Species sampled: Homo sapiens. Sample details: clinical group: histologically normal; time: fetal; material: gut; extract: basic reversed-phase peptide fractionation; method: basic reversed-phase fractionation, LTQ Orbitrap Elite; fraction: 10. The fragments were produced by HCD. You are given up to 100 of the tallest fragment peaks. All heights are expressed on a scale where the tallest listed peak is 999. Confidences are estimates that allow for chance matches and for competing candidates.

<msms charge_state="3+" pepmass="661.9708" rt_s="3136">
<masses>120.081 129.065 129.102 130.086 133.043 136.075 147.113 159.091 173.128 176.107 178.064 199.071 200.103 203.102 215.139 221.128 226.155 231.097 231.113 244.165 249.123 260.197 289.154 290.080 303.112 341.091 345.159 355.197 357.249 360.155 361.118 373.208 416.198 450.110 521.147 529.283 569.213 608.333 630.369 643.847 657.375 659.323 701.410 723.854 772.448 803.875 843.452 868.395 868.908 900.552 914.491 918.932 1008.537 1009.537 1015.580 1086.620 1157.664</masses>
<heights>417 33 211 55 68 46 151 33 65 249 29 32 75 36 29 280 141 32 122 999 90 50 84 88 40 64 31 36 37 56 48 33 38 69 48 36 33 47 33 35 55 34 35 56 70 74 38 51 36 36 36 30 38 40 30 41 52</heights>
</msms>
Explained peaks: 147.113 is y1 +K, 244.165 is y2 +P, 357.249 is y3 +L, 630.369 is y5 +C(cam)L, 701.410 is y6 +A, 772.448 is y7 +A, 1015.580 is y9 +DK, 643.847 is y12(2+) +Q(deam)AA, 723.854 is y13(2+) +C(cam), 803.875 is y14(2+) +C(cam), 868.395 is y15(2+) +E, 918.932 is y16(2+) +T, 249.123 is b2 +FT, 129.102 is y1-H2O, 130.086 is y1-NH3, 226.155 is y2-H2O, 231.113 is b2-H2O, 360.155 is b3-H2O, 221.128 is a2, 203.102 is int. TE-CO, 231.097 is int. TE, 290.080 is int. EC(cam), 303.112 is int. AAC(cam), 345.159 is int. AC(cam)L, 361.118 is int. C(cam)Q(deam)A, 416.198 is int. AAC(cam)L, 450.110 is int. EC(cam)C(cam), 521.147 is int. C(cam)C(cam)Q(deam)A, 120.081 is imm(F), 133.043 is imm(C(cam))
Possible sequences: {"FTEC(cam)C(cam)Q(deam)AADKAAC(cam)LLPK": 0.99}
PTMs: carbamidomethylation on C4, carbamidomethylation on C5, deamidation on Q6 and carbamidomethylation on C13; Precursor error: +0.3 ppm; Precursor neutral mass: 1982.891 Da; Residues whose order the peaks leave open: Q6-A8, D9-K10, C13-L14